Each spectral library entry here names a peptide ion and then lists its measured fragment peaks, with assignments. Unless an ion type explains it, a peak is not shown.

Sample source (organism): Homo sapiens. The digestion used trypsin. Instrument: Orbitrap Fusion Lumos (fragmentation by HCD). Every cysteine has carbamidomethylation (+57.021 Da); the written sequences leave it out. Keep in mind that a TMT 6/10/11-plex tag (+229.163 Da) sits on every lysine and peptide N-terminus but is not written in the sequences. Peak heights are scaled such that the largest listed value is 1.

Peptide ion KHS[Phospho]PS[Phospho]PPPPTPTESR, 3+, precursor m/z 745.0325
110.071:0.15 "imm. H"
175.119:0.13 "y1"
230.170:1.00 "intact tag"
262.151:0.19 "y2"
278.150:0.07 "PPT-H2O internal"
296.160:0.05 "PPT internal"
397.258:0.17 "b3-H3PO4++"
442.727:0.04 "y8++"
492.242:0.04 "y4"
559.434:0.09 "a1"
572.268:0.05 "y5-NH3"
587.429:0.21 "b1"
589.296:0.17 "y5"
696.491:0.05 "a2"
787.397:0.18 "y7"
867.423:0.09 "y8-NH3"
884.449:0.21 "y8"
981.501:0.21 "y9"
1078.556:0.19 "y10"
1244.632:0.08 "y12-H3PO4"
Estimated probability: 99%

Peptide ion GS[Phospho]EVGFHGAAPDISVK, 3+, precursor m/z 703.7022
110.071:0.46 "imm. H"
120.081:0.12 "imm. F"
230.170:1.00 "intact tag"
287.191:0.03 "b1"
356.212:0.06 "b2-H3PO4"
376.276:0.19 "y1"
475.344:0.05 "y2"
485.256:0.10 "b3-H3PO4"
540.740:0.04 "b8++"
562.376:0.14 "y3"
641.347:0.13 "b5-H3PO4"
739.323:0.07 "b5"
788.415:0.13 "b6-H3PO4"
858.397:0.05 "b15-H2O++"
886.391:0.06 "b6"
887.543:0.08 "y6"
Estimated probability: 90%

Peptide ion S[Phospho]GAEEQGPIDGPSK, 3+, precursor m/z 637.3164
230.170:1.00 "intact tag"
326.171:0.02 "PID internal"
356.213:0.02 "b2-H3PO4"
376.276:0.13 "y1"
397.169:0.03 "b1"
427.251:0.04 "b3-H3PO4"
463.308:0.09 "y2"
497.233:0.04 "a3"
525.228:0.04 "b3"
556.293:0.04 "b4-H3PO4"
560.361:0.06 "y3"
600.354:0.01 "y4-NH3"
617.383:0.11 "y4"
654.270:0.06 "b4"
685.336:0.02 "b5-H3PO4"
714.397:0.02 "y5-H2O"
732.411:0.04 "y5"
755.318:0.01 "a5"
783.313:0.02 "b5"
813.393:0.02 "b6-H3PO4"
870.416:0.03 "b7-H3PO4"
968.394:0.01 "b7"
Estimated probability: 99%